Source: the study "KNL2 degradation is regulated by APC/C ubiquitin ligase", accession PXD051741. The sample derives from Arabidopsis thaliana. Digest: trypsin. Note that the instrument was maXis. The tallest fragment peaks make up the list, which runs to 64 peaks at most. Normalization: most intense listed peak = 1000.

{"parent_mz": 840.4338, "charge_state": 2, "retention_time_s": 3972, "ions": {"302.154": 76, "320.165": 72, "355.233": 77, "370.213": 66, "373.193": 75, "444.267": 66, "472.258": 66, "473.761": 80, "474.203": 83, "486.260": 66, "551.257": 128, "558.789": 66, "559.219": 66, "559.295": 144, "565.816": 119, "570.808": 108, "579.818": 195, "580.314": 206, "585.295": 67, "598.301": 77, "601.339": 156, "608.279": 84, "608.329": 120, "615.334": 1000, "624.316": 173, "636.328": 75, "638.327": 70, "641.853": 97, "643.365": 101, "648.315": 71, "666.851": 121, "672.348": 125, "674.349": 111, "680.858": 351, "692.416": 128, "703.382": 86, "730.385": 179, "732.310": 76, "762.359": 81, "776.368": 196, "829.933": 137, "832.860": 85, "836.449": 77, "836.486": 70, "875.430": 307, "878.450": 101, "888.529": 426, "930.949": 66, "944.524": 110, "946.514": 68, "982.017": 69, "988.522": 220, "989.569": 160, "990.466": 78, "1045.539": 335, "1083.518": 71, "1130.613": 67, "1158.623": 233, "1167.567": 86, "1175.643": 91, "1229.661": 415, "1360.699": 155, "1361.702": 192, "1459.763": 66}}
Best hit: GDIHQGPAVLGLAMVAM - low; alternatively GDIHQGPAVIGLAMVAM - low
Ions assigned, assuming the first: 320.165 -> y3, 551.257 -> b5, 608.279 -> b6, 776.368 -> b8, 875.430 -> b9, 988.522 -> b10, 1045.539 -> b11, 1158.623 -> b12, 579.818 -> b12²⁺, 1229.661 -> b13, 615.334 -> b13²⁺, 1360.699 -> b14, 680.858 -> b14²⁺, 1459.763 -> b15, 730.385 -> b15²⁺, 302.154 -> y3-H2O, 570.808 -> b12-H2O²⁺, 672.348 -> b14-NH3²⁺, 355.233 -> int. LGLA, 580.314 -> b12²⁺ M+1, 1361.702 -> b14 M+1